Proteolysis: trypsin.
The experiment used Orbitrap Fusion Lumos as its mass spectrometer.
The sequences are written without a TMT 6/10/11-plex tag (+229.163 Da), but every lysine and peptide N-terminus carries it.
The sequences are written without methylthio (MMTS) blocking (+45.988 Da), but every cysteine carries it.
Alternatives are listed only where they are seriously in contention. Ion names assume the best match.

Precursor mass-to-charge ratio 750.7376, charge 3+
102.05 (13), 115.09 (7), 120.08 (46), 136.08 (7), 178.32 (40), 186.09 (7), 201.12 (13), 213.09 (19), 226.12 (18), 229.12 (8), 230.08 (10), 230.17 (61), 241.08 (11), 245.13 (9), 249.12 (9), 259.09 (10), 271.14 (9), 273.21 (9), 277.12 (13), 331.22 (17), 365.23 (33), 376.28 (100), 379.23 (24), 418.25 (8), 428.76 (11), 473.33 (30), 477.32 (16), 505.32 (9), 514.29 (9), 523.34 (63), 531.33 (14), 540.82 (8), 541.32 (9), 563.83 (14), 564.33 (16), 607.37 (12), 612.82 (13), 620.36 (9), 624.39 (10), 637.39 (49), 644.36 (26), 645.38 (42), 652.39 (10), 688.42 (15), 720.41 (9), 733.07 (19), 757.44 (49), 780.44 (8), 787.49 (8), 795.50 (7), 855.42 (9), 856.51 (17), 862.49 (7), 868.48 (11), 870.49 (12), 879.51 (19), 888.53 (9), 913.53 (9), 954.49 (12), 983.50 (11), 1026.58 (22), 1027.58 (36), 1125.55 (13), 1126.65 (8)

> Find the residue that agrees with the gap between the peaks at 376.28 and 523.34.
Observed 147.06, residue mass 147.07, matched to phenylalanine (F).

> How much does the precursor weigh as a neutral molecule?
M = (m/z − 1.00728) × 3 = 2249.191 Da.

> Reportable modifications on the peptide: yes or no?
Yes. Present: phosphorylation on S4.

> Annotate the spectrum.
* 376.28 = y1
* 523.34 = y2
* 637.39 = y3
* 879.51 = y5
* 1026.58 = y6
* 331.22 = b1
* 855.42 = b5
* 954.49 = b6
* 1125.55 = b8
* 862.49 = y5-NH3
* 644.36 = b4-H3PO4
* 757.44 = b5-H3PO4
* 856.51 = b6-H3PO4
* 913.53 = b7-H3PO4
* 1027.58 = b8-H3PO4
* 1126.65 = b9-H3PO4
* 245.13 = int PF
* 249.12 = int FE-CO
* 271.14 = int VGN
* 277.12 = int FE
* 102.05 = immonium E
* 120.08 = immonium F
* 230.17 = intact tag

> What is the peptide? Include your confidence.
{"TPFS[Phospho]LVGNVFELNFK": "very strong"}

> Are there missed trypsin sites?
Zero missed sites.

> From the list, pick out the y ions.
y1, y2, y3, y5 and y6.

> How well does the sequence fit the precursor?
By calculation the m/z is 750.7374, which means an error of +0.3 ppm.

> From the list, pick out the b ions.
b1, b5, b6 and b8.